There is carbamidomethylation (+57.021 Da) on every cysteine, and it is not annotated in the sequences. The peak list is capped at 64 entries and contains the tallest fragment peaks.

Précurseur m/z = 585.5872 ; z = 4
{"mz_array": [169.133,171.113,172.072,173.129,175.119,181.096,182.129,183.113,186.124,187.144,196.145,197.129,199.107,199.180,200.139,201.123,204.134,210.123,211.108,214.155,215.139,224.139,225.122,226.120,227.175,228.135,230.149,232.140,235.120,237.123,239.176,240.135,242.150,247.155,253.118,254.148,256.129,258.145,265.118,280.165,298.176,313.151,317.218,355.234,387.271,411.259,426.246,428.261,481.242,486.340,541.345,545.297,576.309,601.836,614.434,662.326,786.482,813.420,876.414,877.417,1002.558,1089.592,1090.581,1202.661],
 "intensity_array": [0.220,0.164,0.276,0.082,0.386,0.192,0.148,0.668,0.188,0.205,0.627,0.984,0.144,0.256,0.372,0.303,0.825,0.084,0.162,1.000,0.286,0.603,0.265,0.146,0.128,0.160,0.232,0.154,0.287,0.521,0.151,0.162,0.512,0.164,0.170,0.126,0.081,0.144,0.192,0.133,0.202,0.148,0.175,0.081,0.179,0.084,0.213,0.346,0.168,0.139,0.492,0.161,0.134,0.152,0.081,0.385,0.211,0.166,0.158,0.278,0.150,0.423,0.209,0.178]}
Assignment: QVGNVTKPTVIISSEGDKVVIR (0.90)
Molecular formula: C102H179N29O33
Mass error: -1.0 ppm
Explained intensity: 18%
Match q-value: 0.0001
From protein: Fatty acid binding protein 7 (FABP7, H0ZNK7)
Protein positions: 32-53
Organism: Taeniopygia guttata
Residues the ladder does not order: Q1-V2, G3-I11, S14-E15, G16-D17, V20-I21
Matched peaks: y1+ = 175.119, y3+ = 387.271, y4+ = 486.340, y5+ = 614.434, y7+ = 786.482, y9+ = 1002.558, y10+ = 1089.592, y10++ = 545.297, y11+ = 1202.661, y11++ = 601.836, b2+ = 228.135, b2-H2O+ = 210.123, b2-NH3+ = 211.108, b5-NH3+ = 481.242, a2+ = 200.139

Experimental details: Sample from Taeniopygia guttata. The study characterises the germline-restricted chromosome (GRC) of the zebra finch and tests whether GRC-linked gene paralogs are translated. Testes from seven males and ovaries from two females were analysed by gel-fractionated shotgun proteomics, searching for peptides specific to GRC-linked versus autosomal paralogs. Conditions of this sample: run type: fraction series; extract: RIPA buffer protein extract, SDS-PAGE in-gel tryptic digest. Enzyme used for proteolysis: trypsin. How were the spectra acquired? On Q Exactive, using HCD.